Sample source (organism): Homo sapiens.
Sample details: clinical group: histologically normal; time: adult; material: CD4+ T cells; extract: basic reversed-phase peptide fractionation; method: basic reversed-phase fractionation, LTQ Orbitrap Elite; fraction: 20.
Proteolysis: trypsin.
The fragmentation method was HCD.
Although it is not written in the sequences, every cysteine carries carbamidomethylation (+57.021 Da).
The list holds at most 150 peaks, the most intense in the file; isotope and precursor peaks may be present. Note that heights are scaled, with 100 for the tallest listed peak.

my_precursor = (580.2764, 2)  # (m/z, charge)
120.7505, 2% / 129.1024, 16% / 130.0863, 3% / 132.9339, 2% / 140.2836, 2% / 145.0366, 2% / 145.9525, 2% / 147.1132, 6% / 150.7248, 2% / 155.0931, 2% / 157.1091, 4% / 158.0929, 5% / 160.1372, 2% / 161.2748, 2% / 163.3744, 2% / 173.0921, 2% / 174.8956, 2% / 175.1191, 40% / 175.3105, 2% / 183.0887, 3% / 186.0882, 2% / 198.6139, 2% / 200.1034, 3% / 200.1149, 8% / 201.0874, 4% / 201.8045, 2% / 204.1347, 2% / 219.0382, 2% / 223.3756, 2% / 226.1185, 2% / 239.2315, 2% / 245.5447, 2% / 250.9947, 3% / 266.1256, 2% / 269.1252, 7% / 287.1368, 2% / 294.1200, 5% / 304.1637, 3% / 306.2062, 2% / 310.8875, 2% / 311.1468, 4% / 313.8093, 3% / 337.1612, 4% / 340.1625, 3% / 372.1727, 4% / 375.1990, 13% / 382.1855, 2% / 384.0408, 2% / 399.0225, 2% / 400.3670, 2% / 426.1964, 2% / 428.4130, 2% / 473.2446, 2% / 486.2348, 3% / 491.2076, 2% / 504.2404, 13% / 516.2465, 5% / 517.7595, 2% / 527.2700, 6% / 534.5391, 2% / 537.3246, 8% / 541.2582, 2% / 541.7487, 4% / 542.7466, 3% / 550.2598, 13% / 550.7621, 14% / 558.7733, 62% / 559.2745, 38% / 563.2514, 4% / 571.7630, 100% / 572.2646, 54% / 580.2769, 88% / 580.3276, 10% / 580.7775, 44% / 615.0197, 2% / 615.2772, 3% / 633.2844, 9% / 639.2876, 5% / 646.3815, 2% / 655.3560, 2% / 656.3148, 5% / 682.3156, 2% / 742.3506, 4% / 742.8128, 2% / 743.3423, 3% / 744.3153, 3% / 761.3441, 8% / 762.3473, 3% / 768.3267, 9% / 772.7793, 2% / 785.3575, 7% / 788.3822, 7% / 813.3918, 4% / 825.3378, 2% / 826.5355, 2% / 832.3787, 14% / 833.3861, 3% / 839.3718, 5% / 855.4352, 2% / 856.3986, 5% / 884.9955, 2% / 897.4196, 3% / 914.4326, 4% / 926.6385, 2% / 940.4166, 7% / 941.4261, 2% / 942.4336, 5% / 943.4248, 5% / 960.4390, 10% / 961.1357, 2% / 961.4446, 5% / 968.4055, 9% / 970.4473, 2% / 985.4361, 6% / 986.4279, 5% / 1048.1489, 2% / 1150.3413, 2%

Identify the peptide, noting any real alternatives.
(carb)-RQAQEEAER (99%)

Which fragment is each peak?
y1 +R 175.12
y2 +E 304.16
y3 +A 375.20
y4 +E 504.24
y5 +E 633.28
y6 +Q 761.34
y7 +A 832.38
y8 +Q 960.44
b1 +(carb)-R 200.11
b4 +QAQ 527.27
b5 +E 656.31
b6 +E 785.36
b7 +A 856.40
b8 +E 985.44
y1-H2O 157.11
y1-NH3 158.09
y2-NH3 287.14
y4-H2O 486.23
y5-H2O 615.28
y6-H2O 743.34
y6-NH3 744.32
y6-H2O(2+) 372.17
y8-H2O 942.43
b2-NH3 311.15
b3-NH3 382.19
b5-NH3 639.29
b6-NH3 768.33
b7-NH3 839.37
b8-NH3 968.41
p-NH3(2+) 571.76
p(2+) 580.28
int. EA-CO 173.09
int. QA 200.10
int. EA 201.09
p-NH3(2+)+i 572.26
p(2+)+i 580.78
y6+i 762.35
y7+i 833.39
y8+i 961.44